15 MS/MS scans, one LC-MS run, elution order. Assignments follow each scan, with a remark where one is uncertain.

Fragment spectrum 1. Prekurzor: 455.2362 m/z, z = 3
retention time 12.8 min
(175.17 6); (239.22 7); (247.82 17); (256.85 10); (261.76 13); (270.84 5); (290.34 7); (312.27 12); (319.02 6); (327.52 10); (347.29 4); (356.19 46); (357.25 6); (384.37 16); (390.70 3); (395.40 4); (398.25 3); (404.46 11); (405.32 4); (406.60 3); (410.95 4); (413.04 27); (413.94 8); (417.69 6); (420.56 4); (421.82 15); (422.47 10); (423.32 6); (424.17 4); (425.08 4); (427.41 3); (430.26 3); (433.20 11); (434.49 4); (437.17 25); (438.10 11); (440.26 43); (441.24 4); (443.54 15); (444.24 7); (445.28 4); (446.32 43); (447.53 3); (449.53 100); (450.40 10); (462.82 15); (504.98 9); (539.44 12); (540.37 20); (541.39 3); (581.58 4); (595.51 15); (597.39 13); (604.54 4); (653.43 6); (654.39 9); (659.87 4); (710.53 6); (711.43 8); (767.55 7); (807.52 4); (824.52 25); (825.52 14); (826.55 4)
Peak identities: 261.76 -> y4++; 312.27 -> y5++; 327.52 -> b6++; 653.43 -> b6
Peptide: QQAIPDSTVEFK with an M+1 precursor 0.98
Modified residues: none
Explained intensity: 6%
Species: Mus musculus
Neutral mass: 1362.687 Da (M+1 peak)

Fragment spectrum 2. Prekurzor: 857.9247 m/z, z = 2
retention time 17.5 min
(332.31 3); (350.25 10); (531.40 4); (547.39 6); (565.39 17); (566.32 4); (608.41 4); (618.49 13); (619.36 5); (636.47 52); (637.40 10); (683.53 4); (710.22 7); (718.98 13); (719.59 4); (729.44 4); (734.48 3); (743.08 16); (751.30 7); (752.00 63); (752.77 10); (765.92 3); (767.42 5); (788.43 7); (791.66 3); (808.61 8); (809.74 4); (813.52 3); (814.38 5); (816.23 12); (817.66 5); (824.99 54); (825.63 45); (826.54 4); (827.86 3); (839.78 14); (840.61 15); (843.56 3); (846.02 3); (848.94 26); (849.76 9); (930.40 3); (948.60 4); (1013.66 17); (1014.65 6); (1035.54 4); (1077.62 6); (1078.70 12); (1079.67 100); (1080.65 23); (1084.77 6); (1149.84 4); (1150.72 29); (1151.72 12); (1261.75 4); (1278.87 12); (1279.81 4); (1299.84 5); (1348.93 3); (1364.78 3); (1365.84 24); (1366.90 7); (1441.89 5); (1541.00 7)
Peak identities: 332.31 -> b3-H2O; 350.25 -> b3; 531.40 -> y4; 547.39 -> b5-H2O; 565.39 -> b5; 566.32 -> b5 M+1; 608.41 -> a6; 618.49 -> b6-H2O; 636.47 -> b6; 637.40 -> b6 M+1; 843.56 -> b8-H2O; 930.40 -> b9-H2O; 948.60 -> b9; 1035.54 -> b10; 1077.62 -> y9
Peptide: VLHSQAPQSSM[Oxidation]QEVR with an M+2 precursor 0.85
Modified residues: oxidation on M11
Explained intensity: 18%
Species: Mus musculus
Neutral mass: 1713.835 Da (M+2 peak)

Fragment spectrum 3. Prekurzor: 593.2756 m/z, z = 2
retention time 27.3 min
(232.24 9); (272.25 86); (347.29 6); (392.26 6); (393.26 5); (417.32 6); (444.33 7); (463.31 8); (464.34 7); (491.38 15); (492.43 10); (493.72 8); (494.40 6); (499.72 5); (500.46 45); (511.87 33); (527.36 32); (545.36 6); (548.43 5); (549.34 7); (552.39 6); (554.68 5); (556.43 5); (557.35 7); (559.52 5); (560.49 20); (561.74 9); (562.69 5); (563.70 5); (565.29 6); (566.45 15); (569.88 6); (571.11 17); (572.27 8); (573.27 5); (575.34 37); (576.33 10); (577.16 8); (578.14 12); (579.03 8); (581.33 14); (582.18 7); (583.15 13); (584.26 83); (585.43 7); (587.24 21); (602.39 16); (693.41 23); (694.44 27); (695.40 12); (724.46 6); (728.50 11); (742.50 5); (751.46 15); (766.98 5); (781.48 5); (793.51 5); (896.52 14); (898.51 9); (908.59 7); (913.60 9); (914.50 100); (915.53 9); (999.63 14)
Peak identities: 272.25 -> y2; 417.32 -> b4-H2O; 444.33 -> y4; 545.36 -> y5; 583.15 -> precursor-H2O++; 584.26 -> precursor-NH3++; 602.39 -> y6; 896.52 -> y8
Peptide: SVTFM[Oxidation]GTGDPR with an M+2 precursor 0.99
Modified residues: oxidation on M5
Explained intensity: 24%
Species: Mus musculus
Neutral mass: 1184.537 Da (M+2 peak)

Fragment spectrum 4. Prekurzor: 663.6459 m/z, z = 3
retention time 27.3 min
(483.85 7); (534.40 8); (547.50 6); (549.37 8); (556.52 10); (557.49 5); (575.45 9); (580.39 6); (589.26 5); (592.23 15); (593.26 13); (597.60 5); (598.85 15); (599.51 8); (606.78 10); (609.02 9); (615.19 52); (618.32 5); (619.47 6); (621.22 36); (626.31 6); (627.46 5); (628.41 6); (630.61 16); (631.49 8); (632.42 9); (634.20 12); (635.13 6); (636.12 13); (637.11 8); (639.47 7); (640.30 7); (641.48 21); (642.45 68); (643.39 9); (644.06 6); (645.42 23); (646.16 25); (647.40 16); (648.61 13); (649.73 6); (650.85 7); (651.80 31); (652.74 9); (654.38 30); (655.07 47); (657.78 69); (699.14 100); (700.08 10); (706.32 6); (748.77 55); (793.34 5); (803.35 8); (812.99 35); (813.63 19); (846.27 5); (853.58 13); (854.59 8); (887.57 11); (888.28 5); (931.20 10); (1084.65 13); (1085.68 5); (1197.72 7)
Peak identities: 483.85 -> y9++; 534.40 -> y10++; 549.37 -> y5; 642.45 -> y12++; 699.14 -> y13++; 748.77 -> y14++; 812.99 -> y15++
Peptide: AGSM[Oxidation]EVLSETSSSRPGGYR with an M+2 precursor 0.90
Modified residues: oxidation on M4
Explained intensity: 27%
Species: Mus musculus
Neutral mass: 1987.916 Da (M+2 peak)

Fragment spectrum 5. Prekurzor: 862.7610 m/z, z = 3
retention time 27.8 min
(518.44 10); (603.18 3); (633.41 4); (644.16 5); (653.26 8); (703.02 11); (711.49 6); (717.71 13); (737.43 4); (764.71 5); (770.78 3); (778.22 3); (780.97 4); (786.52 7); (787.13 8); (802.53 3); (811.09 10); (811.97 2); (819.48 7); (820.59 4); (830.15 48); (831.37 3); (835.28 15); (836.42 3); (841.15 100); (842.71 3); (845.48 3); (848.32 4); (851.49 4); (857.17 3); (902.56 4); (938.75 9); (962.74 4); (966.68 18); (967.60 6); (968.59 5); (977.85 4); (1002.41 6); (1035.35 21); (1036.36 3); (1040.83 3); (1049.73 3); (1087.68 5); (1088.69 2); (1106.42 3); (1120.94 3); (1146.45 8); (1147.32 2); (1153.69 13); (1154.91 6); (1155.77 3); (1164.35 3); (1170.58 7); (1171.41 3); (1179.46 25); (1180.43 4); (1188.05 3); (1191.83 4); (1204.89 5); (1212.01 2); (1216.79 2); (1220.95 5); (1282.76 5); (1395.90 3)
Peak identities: 518.44 -> y5; 633.41 -> y6; 653.26 -> b12++; 711.49 -> b6; 717.71 -> b13++; 819.48 -> y8; 820.59 -> y8 M+1; 966.68 -> b9 or y9; 1191.83 -> b11
Peptide: TQPVREPSAPKLEGQM[Oxidation]GEDGNSIK with an M+2 precursor 0.65
Neutral mass: 2585.261 Da (M+2 peak)

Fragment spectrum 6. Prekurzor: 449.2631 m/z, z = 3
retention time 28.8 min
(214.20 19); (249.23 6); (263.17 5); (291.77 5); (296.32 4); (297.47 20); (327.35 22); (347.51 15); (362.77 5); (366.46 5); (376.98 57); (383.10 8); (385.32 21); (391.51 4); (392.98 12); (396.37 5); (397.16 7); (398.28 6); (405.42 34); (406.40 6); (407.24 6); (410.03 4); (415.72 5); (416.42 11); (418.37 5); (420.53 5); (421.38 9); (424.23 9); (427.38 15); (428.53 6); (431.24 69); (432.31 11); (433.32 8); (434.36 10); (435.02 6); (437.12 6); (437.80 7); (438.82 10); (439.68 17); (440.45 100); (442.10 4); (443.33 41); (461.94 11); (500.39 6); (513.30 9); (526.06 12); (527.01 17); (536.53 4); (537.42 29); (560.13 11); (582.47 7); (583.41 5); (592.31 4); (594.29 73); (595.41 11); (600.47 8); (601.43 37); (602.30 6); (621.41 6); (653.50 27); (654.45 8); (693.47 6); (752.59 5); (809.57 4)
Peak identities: 291.77 -> b6++; 327.35 -> b7++; 376.98 -> b8++; 405.42 -> b9++; 461.94 -> b10++; 526.06 -> b11++; 582.47 -> b6; 592.31 -> y5; 653.50 -> b7; 654.45 -> b7 M+1; 752.59 -> b8; 809.57 -> b9
Peptide: KSPVVAAVGIQM[Oxidation]K with an M+2 precursor 0.35
Neutral mass: 1344.767 Da (M+2 peak)

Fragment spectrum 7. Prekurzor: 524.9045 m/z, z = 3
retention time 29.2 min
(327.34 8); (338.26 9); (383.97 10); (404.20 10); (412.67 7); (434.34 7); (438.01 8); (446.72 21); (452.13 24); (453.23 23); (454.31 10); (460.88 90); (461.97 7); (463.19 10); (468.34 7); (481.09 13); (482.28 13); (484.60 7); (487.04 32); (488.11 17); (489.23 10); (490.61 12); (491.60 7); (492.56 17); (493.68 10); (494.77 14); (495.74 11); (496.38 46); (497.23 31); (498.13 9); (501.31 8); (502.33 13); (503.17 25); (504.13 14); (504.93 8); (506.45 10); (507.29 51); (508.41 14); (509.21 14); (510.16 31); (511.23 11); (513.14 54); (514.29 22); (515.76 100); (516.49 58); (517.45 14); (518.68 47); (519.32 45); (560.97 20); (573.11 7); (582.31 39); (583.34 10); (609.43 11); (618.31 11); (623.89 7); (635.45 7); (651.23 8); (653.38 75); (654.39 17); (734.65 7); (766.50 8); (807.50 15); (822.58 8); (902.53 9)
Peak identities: 327.34 -> y5++; 338.26 -> y2; 383.97 -> y6++; 482.28 -> b4-H2O; 518.68 -> precursor-H2O+++; 582.31 -> y4; 583.34 -> y4 M+1; 635.45 -> y5-H2O; 653.38 -> y5; 654.39 -> y5 M+1; 766.50 -> y6
Peptide: QHAYSM[Oxidation]ALAEDYR with an M+2 precursor 0.98
Modified residues: oxidation on M6
Explained intensity: 19%
Species: Mus musculus
Neutral mass: 1571.692 Da (M+2 peak)

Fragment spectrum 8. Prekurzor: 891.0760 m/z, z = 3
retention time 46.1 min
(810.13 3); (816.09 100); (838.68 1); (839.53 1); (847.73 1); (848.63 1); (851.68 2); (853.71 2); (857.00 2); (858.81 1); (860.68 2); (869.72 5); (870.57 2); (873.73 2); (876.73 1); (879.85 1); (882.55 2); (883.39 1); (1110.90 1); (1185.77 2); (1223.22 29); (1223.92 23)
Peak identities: nothing assigned
Peptide: not identified
Neutral mass: 2670.206 Da

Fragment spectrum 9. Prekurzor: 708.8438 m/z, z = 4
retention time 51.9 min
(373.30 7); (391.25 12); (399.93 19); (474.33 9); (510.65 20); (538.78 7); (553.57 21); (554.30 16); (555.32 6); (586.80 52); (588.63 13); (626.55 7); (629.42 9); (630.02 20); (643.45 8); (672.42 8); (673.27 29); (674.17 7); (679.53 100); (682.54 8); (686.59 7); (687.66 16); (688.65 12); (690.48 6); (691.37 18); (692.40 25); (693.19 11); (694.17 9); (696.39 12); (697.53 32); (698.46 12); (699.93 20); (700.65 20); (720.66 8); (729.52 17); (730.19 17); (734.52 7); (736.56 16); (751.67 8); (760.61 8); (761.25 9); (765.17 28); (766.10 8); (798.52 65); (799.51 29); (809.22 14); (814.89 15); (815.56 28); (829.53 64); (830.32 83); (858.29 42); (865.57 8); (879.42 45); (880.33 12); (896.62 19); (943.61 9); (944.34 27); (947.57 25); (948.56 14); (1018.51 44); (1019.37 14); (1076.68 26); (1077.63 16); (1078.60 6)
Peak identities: 373.30 -> y3-H2O; 391.25 -> y3; 399.93 -> y6++; 554.30 -> y4; 555.32 -> y4 M+1; 586.80 -> b12++ or b18+++; 729.52 -> b15++; 765.17 -> b16++; 798.52 -> y6; 799.51 -> y6 M+1; 829.53 -> b17++; 830.32 -> y14++; 879.42 -> b18++; 943.61 -> b19++
Peptide: TADKNKLEGAGSATIAEVEM[Oxidation]PFYEDK with an M+2 precursor 0.75
Neutral mass: 2831.346 Da (M+2 peak)

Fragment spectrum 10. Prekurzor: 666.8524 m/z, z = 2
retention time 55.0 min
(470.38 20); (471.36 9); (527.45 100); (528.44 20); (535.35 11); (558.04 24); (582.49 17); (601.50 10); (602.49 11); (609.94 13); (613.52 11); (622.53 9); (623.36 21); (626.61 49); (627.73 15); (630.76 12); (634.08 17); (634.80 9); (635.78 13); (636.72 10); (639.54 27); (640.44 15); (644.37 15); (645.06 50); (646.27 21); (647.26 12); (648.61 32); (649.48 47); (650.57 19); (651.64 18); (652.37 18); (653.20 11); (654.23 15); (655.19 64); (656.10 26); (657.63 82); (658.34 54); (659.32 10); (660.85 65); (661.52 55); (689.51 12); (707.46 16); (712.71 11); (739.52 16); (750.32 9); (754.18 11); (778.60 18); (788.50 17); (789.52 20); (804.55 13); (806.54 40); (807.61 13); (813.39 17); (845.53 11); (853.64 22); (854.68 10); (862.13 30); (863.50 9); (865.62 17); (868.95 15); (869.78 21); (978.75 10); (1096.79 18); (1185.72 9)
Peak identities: 470.38 -> y4; 527.45 -> y5; 528.44 -> y5 M+1; 622.53 -> y11++; 626.61 -> y6; 627.73 -> y6 M+1; 739.52 -> y7; 804.55 -> b7; 853.64 -> y8; 854.68 -> y8 M+1; 1096.79 -> y10
Peptide: SM[Oxidation]GWNLVGPVVR with an M+2 precursor 0.99
Modified residues: oxidation on M2
Explained intensity: 20%
Species: Mus musculus
Neutral mass: 1331.690 Da (M+2 peak)

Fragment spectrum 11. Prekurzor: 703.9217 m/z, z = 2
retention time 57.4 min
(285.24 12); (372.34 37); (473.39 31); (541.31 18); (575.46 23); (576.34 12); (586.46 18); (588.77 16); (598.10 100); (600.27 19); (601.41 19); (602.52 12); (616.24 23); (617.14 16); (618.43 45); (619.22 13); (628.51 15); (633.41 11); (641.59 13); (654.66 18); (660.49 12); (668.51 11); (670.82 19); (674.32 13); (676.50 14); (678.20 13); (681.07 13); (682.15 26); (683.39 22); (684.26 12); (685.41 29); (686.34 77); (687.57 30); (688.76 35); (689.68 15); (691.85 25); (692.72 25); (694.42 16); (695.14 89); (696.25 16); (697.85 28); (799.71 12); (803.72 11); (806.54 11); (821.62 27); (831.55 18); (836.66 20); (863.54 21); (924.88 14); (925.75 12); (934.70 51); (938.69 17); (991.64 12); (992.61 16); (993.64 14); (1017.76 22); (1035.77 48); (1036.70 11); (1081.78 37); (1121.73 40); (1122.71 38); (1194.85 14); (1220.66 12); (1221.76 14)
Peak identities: 372.34 -> y3; 473.39 -> y4; 586.46 -> y5; 598.10 -> y11++; 654.66 -> y12++; 695.14 -> precursor-H2O++; 821.62 -> b8; 836.66 -> y7; 934.70 -> b9; 1017.76 -> b10-H2O; 1035.77 -> b10; 1036.70 -> b10 M+1; 1081.78 -> y10; 1194.85 -> y11
Peptide: VLIGSTHILTPQK 0.99
Modified residues: none
Explained intensity: 35%
Species: Mus musculus
Neutral mass: 1405.829 Da

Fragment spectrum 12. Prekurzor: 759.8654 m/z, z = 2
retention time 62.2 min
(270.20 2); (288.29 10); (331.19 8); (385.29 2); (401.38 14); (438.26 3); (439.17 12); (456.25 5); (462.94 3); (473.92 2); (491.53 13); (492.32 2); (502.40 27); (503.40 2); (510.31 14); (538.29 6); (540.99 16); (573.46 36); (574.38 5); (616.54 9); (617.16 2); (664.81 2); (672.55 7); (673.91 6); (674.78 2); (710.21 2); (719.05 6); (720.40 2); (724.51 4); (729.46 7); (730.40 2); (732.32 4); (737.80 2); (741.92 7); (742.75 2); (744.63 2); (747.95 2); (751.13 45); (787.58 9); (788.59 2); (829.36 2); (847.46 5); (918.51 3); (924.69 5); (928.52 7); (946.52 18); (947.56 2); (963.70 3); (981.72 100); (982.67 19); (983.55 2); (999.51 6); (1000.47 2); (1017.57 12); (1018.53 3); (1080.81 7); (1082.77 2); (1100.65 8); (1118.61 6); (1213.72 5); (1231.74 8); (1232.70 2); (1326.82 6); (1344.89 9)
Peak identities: 270.20 -> b3-H2O; 288.29 -> y2 or b3; 401.38 -> y3; 439.17 -> b4; 462.94 -> y8++; 491.53 -> y9++; 502.40 -> y4; 503.40 -> y4 M+1; 510.31 -> a5; 538.29 -> b5; 540.99 -> y10++; 573.46 -> y5; 574.38 -> y5 M+1; 616.54 -> y11++ or b12++; 672.55 -> y6; 673.91 -> y12++; 724.51 -> y13++; 732.32 -> b7; 751.13 -> precursor-H2O++; 787.58 -> y7; 788.59 -> y7 M+1; 829.36 -> b8-H2O; 847.46 -> b8; 918.51 -> a9; 924.69 -> y8; 928.52 -> b9-H2O; 946.52 -> b9; 947.56 -> b9 M+1; 963.70 -> y9-H2O; 981.72 -> y9; 982.67 -> y9 M+1; 999.51 -> b10-H2O; 1017.57 -> b10; 1018.53 -> b10 M+1; 1080.81 -> y10; 1100.65 -> b11-H2O; 1118.61 -> b11; 1231.74 -> y11; 1232.70 -> y11 M+1; 1326.82 -> b13-H2O; 1344.89 -> b13
Peptide: ATDC[+47.9847]VGHDVATLLR 0.40
Neutral mass: 1517.716 Da

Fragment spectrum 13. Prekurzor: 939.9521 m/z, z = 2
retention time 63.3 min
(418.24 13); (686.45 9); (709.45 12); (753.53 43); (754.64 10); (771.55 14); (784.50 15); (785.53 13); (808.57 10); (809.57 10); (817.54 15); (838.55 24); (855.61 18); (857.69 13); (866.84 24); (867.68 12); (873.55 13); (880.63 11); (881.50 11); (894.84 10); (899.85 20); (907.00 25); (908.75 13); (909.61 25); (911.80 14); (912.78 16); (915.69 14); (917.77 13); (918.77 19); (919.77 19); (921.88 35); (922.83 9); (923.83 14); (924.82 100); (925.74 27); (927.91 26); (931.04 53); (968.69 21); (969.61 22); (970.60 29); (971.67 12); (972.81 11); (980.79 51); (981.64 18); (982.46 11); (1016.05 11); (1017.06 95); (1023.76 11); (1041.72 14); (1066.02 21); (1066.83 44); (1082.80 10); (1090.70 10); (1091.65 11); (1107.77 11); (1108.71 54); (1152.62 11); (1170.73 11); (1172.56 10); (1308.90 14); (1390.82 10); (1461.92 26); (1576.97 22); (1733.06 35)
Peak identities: 418.24 -> y4; 753.53 -> b8-H2O; 754.64 -> b8-H2O M+1; 771.55 -> b8; 881.50 -> b9-H2O or y18++; 970.60 -> b10; 971.67 -> b10 M+1; 1041.72 -> b11; 1152.62 -> b12-H2O; 1170.73 -> b12
Peptide: DALAEATVQAAEM[Oxidation]AADGVK with an M+2 precursor 0.35
Neutral mass: 1877.890 Da (M+2 peak)

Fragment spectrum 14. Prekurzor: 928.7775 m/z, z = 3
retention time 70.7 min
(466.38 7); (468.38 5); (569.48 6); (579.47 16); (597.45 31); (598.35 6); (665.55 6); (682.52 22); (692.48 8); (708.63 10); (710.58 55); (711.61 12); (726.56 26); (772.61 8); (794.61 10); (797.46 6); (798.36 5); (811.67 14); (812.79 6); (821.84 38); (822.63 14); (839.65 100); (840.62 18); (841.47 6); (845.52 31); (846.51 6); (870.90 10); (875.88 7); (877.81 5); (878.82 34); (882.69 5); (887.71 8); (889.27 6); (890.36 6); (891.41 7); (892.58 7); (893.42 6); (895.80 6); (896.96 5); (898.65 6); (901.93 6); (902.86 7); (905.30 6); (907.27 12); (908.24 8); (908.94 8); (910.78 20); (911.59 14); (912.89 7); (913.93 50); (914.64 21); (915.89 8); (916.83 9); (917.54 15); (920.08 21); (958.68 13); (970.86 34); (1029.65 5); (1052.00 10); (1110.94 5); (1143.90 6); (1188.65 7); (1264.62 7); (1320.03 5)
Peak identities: 682.52 -> y5; 710.58 -> y18+++; 772.61 -> b14++; 821.84 -> b15++; 845.52 -> y6; 846.51 -> y6 M+1; 878.82 -> b16++; 913.93 -> b17++; 958.68 -> y7; 970.86 -> b18++; 1029.65 -> y8; 1052.00 -> b19++
Peptide: QQ[Deamidated]VAPMDDETGKELVLALYDYQEK 0.20; or Q[Deamidated]QVAPMDDETGKELVLALYDYQEK 0.20
Neutral mass: 2783.311 Da

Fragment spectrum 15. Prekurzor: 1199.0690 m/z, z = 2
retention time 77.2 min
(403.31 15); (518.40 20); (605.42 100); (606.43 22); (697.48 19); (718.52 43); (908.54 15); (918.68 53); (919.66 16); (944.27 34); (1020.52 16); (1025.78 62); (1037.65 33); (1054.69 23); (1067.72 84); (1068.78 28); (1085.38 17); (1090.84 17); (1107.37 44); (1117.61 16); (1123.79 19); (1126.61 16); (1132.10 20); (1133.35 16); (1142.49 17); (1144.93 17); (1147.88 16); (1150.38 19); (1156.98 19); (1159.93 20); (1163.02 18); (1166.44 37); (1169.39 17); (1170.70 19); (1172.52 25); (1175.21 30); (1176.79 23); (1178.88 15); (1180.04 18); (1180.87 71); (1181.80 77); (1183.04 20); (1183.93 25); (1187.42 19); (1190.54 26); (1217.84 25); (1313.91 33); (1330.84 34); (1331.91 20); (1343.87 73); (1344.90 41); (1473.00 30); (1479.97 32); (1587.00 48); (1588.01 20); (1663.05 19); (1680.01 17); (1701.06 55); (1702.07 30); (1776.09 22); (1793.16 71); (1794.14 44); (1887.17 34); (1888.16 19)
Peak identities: 403.31 -> y4; 518.40 -> y5; 605.42 -> y6; 606.43 -> y6 M+1; 697.48 -> b5; 718.52 -> y7; 908.54 -> b7-NH3; 918.68 -> y9; 919.66 -> y9 M+1; 1037.65 -> b8-NH3; 1054.69 -> b8; 1163.02 -> y19++; 1178.88 -> y11; 1217.84 -> b9; 1330.84 -> b10; 1331.91 -> b10 M+1
Peptide: ALYYWNNEYIM[Oxidation]SLISDNAAK with an M+2 precursor 0.99
Modified residues: oxidation on M11
Explained intensity: 24%
Species: Mus musculus
Neutral mass: 2396.123 Da (M+2 peak)

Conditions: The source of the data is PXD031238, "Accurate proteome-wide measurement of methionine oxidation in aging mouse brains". Material from Mus musculus was analysed. Experimental condition: strain: C57BL/6; material: brain cortex. Digestion of the proteins employed trypsin. Mass spectrometer: Orbitrap Fusion Lumos. Fragmentation method: CID. Fragment masses are of low resolution, good to about 0.5 m/z.